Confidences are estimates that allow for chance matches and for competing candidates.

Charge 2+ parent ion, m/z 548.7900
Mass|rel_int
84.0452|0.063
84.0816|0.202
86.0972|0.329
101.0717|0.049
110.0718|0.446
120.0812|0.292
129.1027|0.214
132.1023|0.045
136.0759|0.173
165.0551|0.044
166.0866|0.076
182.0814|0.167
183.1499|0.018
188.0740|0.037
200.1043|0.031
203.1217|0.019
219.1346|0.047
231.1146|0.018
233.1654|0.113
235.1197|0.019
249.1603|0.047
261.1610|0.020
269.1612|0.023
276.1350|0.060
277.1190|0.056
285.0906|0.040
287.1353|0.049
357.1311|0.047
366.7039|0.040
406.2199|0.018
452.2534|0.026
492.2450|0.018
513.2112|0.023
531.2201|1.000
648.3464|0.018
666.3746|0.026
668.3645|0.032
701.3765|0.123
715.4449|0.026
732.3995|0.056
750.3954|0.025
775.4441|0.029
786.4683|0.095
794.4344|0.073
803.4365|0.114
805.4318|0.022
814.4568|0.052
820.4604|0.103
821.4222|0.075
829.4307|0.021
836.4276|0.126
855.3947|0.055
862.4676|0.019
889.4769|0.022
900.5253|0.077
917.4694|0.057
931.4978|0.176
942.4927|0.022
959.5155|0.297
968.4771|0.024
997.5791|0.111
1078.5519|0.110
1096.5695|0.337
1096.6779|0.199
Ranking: {"HPRLPMAQF": "99%"}
Molecular formula: C50H77N15O11S | Calculated monoisotopic mass: 1095.5648 Da | Cleavages seen: 5 of 8 | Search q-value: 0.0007 | From protein: Ankyrin repeat and KH domain-containing protein 1 (ANKHD1, Q8IWZ3) | Residues: 1869-1877 | Organism: Homo sapiens | Measured neutral mass: 1095.565 Da | Residues the ladder does not order: R3-M6
Peak identities:
  166.0866 y(1)
  862.4676 y(7)
  959.5155 y(8)
  235.1197 b(2)
  732.3995 b(6)
  366.7039 b(6)++
  803.4365 b(7)
  931.4978 b(8)
  276.1350 y(2)-H2O
  277.1190 y(2)-NH3
  942.4927 y(8)-NH3
  775.4441 a(7)
  1096.5695 parent
  666.3746 internal PRLPMA
  84.0452 Q-NH3 immonium
  86.0972 L/I immonium
  101.0717 Q immonium
  110.0718 H immonium
  120.0812 F immonium

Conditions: Sample origin: Homo sapiens. Survey of the MHC class I immunopeptidome of primary high-grade serous ovarian cancer tumors to find tumor-specific antigens, including those from non-exonic and aberrantly expressed sequences. Each tumor was analysed separately, with some tumors injected twice; there are no treatment or control groups. Sample details: material: ovarian tumor tissue; clinical group: high-grade serous ovarian carcinoma; extract: MHC class I immunoprecipitated peptides (W6/32). Take into account that no protease digestion was applied to these peptides. Tandem mass spectra were obtained on Q Exactive HF.